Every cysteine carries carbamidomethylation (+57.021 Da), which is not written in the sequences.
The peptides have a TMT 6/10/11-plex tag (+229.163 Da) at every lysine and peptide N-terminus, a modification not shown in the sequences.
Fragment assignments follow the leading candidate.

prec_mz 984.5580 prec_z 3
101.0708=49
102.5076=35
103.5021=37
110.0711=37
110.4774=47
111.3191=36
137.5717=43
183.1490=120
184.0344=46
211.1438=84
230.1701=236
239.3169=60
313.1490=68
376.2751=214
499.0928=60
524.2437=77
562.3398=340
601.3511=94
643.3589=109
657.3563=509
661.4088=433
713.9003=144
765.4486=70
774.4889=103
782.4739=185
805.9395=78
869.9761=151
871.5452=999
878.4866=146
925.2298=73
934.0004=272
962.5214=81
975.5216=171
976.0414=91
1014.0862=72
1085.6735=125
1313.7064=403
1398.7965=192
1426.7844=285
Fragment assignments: y1 +K 376.2751; y3 +GE 562.3398; y4 +V 661.4088; y5 +I 774.4889; y6 +P 871.5452; y8 +TL 1085.6735; b5 782.4739; b10 1313.7064; b10(2+) 657.3563; b11 +L 1426.7844; b11(2+) 713.9003; b13(2+) +PS 805.9395; b14(2+) +Q 869.9761; b15(2+) +Q 934.0004; b5-NH3 765.4486; b16-H2O(2+) 975.5216; a11 1398.7965; int LP-CO 183.1490; int LP 211.1438; int PSQ 313.1490; Q immonium 101.0708; cleaved tag 230.1701
Leading candidate: VRPAEPFTGELPSQQTLPIVGEK
Conf.: 0.99
Modifications: only the fixed ones
Chemical formula: C128[13C]8H221N31[15N]2O39
Theoretical neutral mass: 2950.6534 Da
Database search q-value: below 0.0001
Source protein: acetyl-CoA carboxylase (ACACB, A0ABI8AE72)
Order not shown by the fragments: V1-E5, P6-E10, P12-S13, T16-L17, G21-E22

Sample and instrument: Sampled organism(s): Felis catus. Sample conditions: material: kidney medulla. Proteolysis: trypsin. Instrument for these spectra: Orbitrap Fusion Lumos.